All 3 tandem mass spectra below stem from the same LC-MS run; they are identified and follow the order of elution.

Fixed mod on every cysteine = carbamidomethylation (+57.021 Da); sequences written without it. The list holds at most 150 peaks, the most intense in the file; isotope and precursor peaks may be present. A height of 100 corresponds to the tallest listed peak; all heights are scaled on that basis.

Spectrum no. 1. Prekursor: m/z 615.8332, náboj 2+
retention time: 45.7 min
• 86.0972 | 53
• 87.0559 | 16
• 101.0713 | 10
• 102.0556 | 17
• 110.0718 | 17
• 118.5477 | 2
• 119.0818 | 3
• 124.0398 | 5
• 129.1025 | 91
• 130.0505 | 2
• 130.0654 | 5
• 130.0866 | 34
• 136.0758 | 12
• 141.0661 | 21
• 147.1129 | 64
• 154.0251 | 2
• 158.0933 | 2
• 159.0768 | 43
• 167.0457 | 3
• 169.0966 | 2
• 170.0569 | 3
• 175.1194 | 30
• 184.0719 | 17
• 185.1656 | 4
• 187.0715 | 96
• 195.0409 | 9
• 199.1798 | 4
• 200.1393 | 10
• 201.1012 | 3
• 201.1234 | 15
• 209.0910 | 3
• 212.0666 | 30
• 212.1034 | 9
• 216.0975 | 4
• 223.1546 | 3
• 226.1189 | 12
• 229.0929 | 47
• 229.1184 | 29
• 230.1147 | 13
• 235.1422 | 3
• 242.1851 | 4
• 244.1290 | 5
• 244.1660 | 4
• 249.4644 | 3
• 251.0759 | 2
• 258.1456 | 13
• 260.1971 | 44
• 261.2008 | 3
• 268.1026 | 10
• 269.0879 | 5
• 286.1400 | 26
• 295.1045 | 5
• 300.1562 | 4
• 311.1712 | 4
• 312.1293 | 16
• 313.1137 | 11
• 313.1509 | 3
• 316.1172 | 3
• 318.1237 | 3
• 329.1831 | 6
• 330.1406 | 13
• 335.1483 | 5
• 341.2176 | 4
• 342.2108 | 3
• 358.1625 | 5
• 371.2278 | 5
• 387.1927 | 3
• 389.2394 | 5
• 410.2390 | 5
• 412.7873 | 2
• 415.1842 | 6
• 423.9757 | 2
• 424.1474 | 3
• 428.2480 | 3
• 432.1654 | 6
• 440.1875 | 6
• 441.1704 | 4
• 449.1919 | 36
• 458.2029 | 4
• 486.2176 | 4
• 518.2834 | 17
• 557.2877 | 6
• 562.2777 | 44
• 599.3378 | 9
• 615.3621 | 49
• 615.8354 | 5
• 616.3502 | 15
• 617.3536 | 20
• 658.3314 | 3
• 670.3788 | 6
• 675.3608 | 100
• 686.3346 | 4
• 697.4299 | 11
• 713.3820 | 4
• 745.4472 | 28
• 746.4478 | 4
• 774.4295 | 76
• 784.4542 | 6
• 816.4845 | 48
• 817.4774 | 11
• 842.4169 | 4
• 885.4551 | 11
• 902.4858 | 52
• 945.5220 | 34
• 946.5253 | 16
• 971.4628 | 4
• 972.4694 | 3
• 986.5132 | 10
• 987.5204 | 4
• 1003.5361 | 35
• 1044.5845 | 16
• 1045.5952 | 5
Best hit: GEVEAKVEELK (confidence 99%)
PTMs: none
Elemental formula: C53H91N13O20
Protein match: Protein HTATIP2 (HTATIP2, Q9BUP3)
Labelled peaks: imm L/I at 86.0972, imm E at 102.0556, y1-H2O at 129.1025, y1-NH3 at 130.0866, y1 at 147.1129, a2 at 159.0768, b2 at 187.0715, y2-H2O at 242.1851, a3 at 258.1456, y2 at 260.1971, y2 isotope at 261.2008, b3 at 286.1400, int. VEA at 300.1562, int. EAK-H2O at 311.1712, int. EAK at 329.1831, int. EVE at 358.1625, y3-H2O at 371.2278, y3 at 389.2394, b4 at 415.1842, int. VEAK at 428.2480, b5 at 486.2176, y4 at 518.2834, y5-H2O at 599.3378, parent²⁺ at 615.8354, b7 at 713.3820, y6 at 745.4472, y6 isotope at 746.4478, y7 at 816.4845, b8 at 842.4169, y8 at 945.5220, y8 isotope at 946.5253, b9 at 971.4628, b9 isotope at 972.4694, y9 at 1044.5845, y9 isotope at 1045.5952

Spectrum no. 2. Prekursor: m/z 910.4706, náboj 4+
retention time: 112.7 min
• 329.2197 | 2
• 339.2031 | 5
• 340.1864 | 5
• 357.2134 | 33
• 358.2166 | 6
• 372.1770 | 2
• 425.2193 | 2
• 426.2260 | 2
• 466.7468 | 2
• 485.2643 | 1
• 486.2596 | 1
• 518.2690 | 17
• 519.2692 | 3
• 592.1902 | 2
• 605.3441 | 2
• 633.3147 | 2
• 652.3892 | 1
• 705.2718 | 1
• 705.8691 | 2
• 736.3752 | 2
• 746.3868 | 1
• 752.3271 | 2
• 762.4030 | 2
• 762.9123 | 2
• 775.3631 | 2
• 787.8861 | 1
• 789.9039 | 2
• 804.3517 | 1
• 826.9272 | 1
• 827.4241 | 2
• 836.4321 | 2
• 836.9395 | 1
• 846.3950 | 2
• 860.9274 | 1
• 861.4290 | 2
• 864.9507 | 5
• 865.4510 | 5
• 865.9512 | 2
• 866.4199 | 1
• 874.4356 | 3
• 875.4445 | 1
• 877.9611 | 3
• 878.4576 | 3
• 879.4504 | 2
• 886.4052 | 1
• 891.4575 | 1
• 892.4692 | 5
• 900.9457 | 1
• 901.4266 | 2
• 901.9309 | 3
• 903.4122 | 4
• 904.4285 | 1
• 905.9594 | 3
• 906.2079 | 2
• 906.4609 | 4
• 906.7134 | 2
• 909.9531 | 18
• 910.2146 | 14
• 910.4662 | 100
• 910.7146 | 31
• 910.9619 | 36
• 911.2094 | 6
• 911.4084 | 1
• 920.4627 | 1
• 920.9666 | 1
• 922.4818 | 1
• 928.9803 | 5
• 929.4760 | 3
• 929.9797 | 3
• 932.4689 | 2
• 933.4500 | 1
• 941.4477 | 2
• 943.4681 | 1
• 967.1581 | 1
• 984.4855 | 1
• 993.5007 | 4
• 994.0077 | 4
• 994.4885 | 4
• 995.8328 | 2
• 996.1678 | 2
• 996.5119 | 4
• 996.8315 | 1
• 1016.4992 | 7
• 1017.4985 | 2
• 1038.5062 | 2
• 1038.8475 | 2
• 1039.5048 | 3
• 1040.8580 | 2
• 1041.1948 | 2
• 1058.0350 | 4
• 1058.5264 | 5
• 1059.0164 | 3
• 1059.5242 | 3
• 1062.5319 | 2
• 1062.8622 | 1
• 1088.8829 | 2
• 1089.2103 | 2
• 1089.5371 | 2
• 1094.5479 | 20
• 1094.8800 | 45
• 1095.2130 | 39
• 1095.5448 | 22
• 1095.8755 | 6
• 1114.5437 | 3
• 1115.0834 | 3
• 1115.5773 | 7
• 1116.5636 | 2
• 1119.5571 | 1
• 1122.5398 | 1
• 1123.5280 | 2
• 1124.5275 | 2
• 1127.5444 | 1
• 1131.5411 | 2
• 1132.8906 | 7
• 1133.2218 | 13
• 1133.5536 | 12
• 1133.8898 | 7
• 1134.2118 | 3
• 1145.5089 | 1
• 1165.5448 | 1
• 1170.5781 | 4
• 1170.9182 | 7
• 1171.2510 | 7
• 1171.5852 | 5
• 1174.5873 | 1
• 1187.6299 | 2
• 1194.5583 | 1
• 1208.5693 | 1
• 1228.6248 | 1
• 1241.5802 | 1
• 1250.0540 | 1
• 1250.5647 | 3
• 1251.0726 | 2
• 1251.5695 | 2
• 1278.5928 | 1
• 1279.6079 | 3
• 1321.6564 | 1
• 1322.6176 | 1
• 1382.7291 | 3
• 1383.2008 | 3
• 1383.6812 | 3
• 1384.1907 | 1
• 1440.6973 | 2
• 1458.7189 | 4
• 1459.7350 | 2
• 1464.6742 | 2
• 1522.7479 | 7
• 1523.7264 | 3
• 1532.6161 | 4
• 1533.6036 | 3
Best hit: KLDPAQSASRENLLEEQGSIALRQEQIDNQTR as its M+1 isotope (confidence 90%)
PTMs: none
Elemental formula: C150H253N49O56
Protein match: Spectrin alpha chain, non-erythrocytic 1 (SPTAN1, Q13813)
Labelled peaks: a3 at 329.2197, b3-H2O at 339.2031, b3-NH3 at 340.1864, b3 at 357.2134, b3 isotope at 358.2166, int. LEE at 372.1770, y4 at 518.2690, y4 isotope at 519.2692, b13²⁺ at 705.8691, y12²⁺ at 736.3752, y6 at 746.3868, b14²⁺ at 762.4030, b15²⁺ at 826.9272, y14-H2O²⁺ at 827.4241, y14²⁺ at 836.4321, y14²⁺ isotope at 836.9395, y15²⁺ at 864.9507, y15²⁺ isotope at 865.4510, y15²⁺ 2nd isotope at 865.9512, y7 at 874.4356, y7 isotope at 875.4445, b16²⁺ at 891.4575, parent-NH3⁴⁺ at 905.9594, parent-NH3⁴⁺ isotope at 906.2079, parent-NH3⁴⁺ 2nd isotope at 906.4609, parent-NH3⁴⁺ 3rd isotope at 906.7134, parent⁴⁺ at 910.2146, parent⁴⁺ isotope at 910.4662, parent⁴⁺ 2nd isotope at 910.7146, parent⁴⁺ 3rd isotope at 910.9619, y16-NH3²⁺ at 920.4627, y16-NH3²⁺ isotope at 920.9666, y16²⁺ at 928.9803, y16²⁺ isotope at 929.4760, y16²⁺ 2nd isotope at 929.9797, y17-H2O²⁺ at 984.4855, y17²⁺ at 993.5007, y17²⁺ isotope at 994.0077, y26³⁺ at 995.8328, y26³⁺ isotope at 996.1678, y27³⁺ at 1038.5062, y27³⁺ isotope at 1038.8475, b28³⁺ at 1040.8580, b28³⁺ isotope at 1041.1948, y18²⁺ at 1058.0350, y29³⁺ at 1094.5479, y29³⁺ isotope at 1094.8800, y29³⁺ 2nd isotope at 1095.2130, y29³⁺ 3rd isotope at 1095.5448, y19²⁺ at 1114.5437, b21²⁺ at 1119.5571, y9 at 1131.5411, y30³⁺ at 1132.8906, y30³⁺ isotope at 1133.2218, y30³⁺ 2nd isotope at 1133.5536, y30³⁺ 3rd isotope at 1133.8898, y31³⁺ at 1170.5781, y31³⁺ isotope at 1170.9182, y31³⁺ 2nd isotope at 1171.2510, y31³⁺ 3rd isotope at 1171.5852, b25²⁺ at 1382.7291, y11-NH3 at 1383.6812

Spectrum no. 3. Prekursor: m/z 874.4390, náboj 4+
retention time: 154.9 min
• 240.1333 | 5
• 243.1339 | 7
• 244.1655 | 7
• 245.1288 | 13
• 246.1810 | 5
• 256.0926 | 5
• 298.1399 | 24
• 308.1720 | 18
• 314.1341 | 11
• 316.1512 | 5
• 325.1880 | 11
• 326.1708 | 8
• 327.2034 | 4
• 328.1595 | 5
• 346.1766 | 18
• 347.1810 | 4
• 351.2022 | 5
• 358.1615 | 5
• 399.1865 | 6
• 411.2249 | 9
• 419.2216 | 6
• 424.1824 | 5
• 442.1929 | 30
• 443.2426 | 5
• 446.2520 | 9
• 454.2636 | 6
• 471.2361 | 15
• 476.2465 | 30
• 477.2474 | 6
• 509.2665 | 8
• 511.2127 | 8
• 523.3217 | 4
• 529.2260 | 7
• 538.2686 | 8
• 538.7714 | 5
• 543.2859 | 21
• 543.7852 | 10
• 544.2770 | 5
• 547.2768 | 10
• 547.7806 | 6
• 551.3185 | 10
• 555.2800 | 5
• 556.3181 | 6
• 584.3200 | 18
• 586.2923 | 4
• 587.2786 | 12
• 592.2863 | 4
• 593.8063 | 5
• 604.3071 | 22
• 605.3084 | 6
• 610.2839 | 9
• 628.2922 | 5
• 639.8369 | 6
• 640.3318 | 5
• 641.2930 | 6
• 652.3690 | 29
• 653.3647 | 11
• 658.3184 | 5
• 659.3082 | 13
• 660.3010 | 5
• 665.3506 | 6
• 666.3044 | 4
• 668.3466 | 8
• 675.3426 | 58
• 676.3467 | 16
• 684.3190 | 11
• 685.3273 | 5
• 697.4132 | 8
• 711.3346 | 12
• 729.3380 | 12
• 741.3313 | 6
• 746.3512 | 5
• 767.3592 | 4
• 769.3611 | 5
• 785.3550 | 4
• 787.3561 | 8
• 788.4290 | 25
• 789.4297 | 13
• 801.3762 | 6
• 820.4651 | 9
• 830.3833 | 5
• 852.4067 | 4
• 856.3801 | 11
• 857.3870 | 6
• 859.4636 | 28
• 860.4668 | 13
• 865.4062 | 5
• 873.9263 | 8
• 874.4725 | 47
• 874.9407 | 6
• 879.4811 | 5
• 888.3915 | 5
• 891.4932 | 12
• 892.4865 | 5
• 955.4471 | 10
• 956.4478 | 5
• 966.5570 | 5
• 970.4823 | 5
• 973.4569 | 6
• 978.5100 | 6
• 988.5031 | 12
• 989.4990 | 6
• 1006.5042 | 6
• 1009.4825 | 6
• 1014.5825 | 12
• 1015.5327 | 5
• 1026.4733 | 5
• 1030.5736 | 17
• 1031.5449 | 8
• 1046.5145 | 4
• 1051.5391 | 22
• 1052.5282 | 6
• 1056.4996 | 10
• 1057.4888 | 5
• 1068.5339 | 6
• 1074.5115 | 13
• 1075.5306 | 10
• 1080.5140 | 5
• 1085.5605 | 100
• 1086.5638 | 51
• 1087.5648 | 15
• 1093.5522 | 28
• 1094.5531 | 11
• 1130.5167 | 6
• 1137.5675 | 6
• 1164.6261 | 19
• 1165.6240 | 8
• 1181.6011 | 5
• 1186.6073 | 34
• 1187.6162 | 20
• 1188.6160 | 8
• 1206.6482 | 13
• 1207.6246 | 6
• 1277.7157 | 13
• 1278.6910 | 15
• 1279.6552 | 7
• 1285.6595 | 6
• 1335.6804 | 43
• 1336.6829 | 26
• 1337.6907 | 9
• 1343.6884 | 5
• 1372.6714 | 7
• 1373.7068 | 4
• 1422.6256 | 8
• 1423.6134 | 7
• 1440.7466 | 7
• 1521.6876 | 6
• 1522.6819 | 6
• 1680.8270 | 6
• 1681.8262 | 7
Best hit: TPKPVEPAASDLEPFTPTDQSVTPEAIAQGGQSK as its M+1 isotope (confidence 85%); alternatively TPKPVEPAASDLEPFTPTDQ[Deamidated]SVTPEAIAQGGQSK (confidence 5%)
PTMs: none
Elemental formula: C152H241N39O55
Protein match: Mediator of DNA damage checkpoint protein 1 (MDC1, Q14676)
Labelled peaks (best match): int. PAA at 240.1333, int. LE at 243.1339, int. PF at 245.1288, int. EPA at 298.1399, int. PTD at 314.1341, int. SDL at 316.1512, int. PVE at 326.1708, b3 at 327.2034, int. PFT at 346.1766, int. PFT isotope at 347.1810, int. DLE at 358.1615, int. TPEA at 399.1865, int. PEAI at 411.2249, y4 at 419.2216, int. PTDQ at 442.1929, b9²⁺ at 446.2520, int. KPVE at 454.2636, y5 at 476.2465, y5 isotope at 477.2474, b5 at 523.3217, int. PTDQS at 529.2260, b11-H2O²⁺ at 538.2686, b11-H2O²⁺ isotope at 538.7714, y11²⁺ at 543.2859, y11²⁺ isotope at 543.7852, int. PFTPT at 544.2770, b11²⁺ at 547.2768, b11²⁺ isotope at 547.7806, int. PKPVE at 551.3185, int. PAASDL at 555.2800, y6-H2O at 586.2923, y6-NH3 at 587.2786, y12²⁺ at 593.8063, y6 at 604.3071, y6 isotope at 605.3084, int. PTDQSV at 628.2922, b6 at 652.3690, y7-NH3 at 658.3184, int. PFTPTD at 659.3082, b13²⁺ at 668.3466, y7 at 675.3426, y7 isotope at 676.3467, y8 at 788.4290, y8 isotope at 789.4297, b8 at 820.4651, y9 at 859.4636, y9 isotope at 860.4668, b9 at 891.4932, y10-H2O at 970.4823, b10 at 978.5100, y10 at 988.5031, y10 isotope at 989.4990, b20-H2O²⁺ at 1052.5282, y11-NH3 at 1068.5339, b11-H2O at 1075.5306, y11 at 1085.5605, y11 isotope at 1086.5638, y11 2nd isotope at 1087.5648, b11 at 1093.5522, b11 isotope at 1094.5531, y12 at 1186.6073, y12 isotope at 1187.6162, y12 2nd isotope at 1188.6160, b12 at 1206.6482, y13 at 1285.6595, b13 at 1335.6804, b13 isotope at 1336.6829, b13 2nd isotope at 1337.6907, b16 at 1680.8270, b16 isotope at 1681.8262
Likely also present: PQVYEELFSYSCPK [z=2] - y2 at 244.1655, b3 at 325.1880, y7 at 888.3915, y9 at 1130.5167, y11 at 1422.6256, y12 at 1521.6876

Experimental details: The sample under study is from Homo sapiens. Conditions of this sample: material: cell line; strain: OVCAR5. The proteins were cleaved with trypsin. Fragmented by HCD.